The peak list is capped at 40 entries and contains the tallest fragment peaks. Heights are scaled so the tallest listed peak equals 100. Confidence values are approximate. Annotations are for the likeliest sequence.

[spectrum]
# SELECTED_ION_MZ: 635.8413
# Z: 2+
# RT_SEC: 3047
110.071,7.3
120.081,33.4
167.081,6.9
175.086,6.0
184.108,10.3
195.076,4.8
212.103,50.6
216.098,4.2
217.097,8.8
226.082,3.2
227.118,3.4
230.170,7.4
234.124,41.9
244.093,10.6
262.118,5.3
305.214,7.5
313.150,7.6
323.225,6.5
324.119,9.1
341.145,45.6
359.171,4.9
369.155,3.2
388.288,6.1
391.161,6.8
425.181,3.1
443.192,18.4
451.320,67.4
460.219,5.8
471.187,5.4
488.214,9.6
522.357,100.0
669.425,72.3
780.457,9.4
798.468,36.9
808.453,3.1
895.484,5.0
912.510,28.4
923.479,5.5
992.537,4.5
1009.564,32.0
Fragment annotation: y1 +K[TMTpro] (451.320), y2 +A (522.357), y3 +F (669.425), y4 +E (798.468), y5 +N (912.510), y6 +P (1009.564), b2 +NF (262.118), b3 +P (359.171), y4-H2O (780.457), y5-NH3 (895.484), y6-NH3 (992.537), a2 (234.124), internal PN-CO (184.108), internal PN (212.103), internal NE-CO (216.098), internal NE-H2O (226.082), internal NE (244.093), internal PNE (341.145), internal NEF (391.161), internal FPNE (488.214), immonium F (120.081), tag ion (305.214)
Interpretation: NFPNEFAK[TMTpro]
Estimated confidence: 0.99
Close rivals: none found
Molecular formula: C53[13C]7H88N12[15N]2O16
Error: +0.2 ppm
Precursor neutral mass: 1269.668 Da
Order not shown by the fragments: N1-F2

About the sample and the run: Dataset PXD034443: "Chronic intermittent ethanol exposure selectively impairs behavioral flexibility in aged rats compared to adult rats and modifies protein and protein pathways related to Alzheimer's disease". The sample material stems from Rattus norvegicus. Experimental condition: material: hippocampus; time: young adult (8 weeks old at start); tmt mix: ethanol gavage and water gavage rats; fraction: 19. Proteins were proteolysed with trypsin. The data come from Q Exactive HF.